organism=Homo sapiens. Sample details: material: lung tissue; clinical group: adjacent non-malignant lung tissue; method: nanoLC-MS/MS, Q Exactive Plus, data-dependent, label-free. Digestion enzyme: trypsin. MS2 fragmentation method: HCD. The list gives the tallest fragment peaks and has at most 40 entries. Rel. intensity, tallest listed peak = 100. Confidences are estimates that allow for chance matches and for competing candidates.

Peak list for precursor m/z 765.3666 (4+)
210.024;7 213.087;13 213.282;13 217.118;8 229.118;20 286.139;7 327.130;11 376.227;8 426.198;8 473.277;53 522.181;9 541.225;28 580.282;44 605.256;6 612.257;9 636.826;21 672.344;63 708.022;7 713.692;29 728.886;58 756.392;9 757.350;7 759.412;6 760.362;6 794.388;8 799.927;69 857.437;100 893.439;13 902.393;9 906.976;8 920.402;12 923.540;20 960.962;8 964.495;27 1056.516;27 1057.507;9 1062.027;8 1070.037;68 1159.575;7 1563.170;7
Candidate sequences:
#1 N(deam)ISDGFDGIPDNVDAALALPAHSYSGRER	fairly high
Monoisotopic mass: 3057.4428 Da
Mass error: -1.8 ppm
Bond coverage: 9 of 28
Source protein: Vitronectin (VTN, P04004)
Observed mass: 3057.437 Da
Peak identities:
- 857.437: y16^2+
- 799.927: y15^2+
- 1070.037: y20^2+
- 672.344: y12^2+
- 728.886: y13^2+
- 580.282: y10^2+
- 713.692: y20^3+
- 541.225: int. PDNVD
- 636.826: y11^2+
- 229.118: b2
- 213.087: int. PD
- 920.402: b9
- 327.130: int. PDN
- 902.393: b9-H2O
- 906.976: y17^2+
- 426.198: int. PDNV
- 286.139: int. DGI